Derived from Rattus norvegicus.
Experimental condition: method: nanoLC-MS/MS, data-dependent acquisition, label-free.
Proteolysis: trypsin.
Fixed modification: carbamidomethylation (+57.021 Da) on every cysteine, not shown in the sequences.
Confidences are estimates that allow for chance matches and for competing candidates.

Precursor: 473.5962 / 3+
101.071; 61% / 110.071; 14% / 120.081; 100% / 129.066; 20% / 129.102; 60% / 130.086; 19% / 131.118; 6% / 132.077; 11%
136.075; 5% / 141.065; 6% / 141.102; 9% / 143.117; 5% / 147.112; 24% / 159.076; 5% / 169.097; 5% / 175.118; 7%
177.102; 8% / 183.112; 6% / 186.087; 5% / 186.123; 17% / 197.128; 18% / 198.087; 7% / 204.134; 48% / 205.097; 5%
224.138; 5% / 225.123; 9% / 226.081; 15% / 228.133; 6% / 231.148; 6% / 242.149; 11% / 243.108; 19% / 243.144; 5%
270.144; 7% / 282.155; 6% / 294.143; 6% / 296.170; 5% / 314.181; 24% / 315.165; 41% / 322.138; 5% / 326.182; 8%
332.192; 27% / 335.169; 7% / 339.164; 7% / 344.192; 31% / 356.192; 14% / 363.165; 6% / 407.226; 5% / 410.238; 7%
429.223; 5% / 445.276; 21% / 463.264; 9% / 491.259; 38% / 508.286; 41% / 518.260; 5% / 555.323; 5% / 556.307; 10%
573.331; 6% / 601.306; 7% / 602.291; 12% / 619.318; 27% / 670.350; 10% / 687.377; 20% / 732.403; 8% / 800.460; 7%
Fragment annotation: 101.071 imm Q, 120.081 imm F, 129.102 y1-18, 130.086 y1-17, 141.065 int. GT-18, 147.112 y1, 159.076 int. GT, 169.097 b2-17, 177.102 int. GF-28, 186.087 int. QG, 186.123 b2, 204.134 y2, 205.097 int. GF, 228.133 int. LN, 242.149 int. QL, 243.108 int. NQ, 270.144 b3-17, 314.181 y3-18, 315.165 y3-17, 326.182 b4-18, 332.192 y3, 344.192 b4, 356.192 int. QLN, 363.165 int. GTGF, 445.276 y4, 463.264 a5, 491.259 b5, 556.307 y5-17, 573.331 y5, 601.306 b6-18, 602.291 b6-17, 619.318 b6, 670.350 y6-17, 687.377 y6, 732.403 b7, 800.460 y7
Suggested sequence: KGTGFQLNQLQGK (0.99)
Calculated monoisotopic mass: 1417.7678 Da
Mass error: -0.7 ppm
Explained intensity: 74%
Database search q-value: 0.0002
Order not shown by the fragments: K1-G2, T3-G4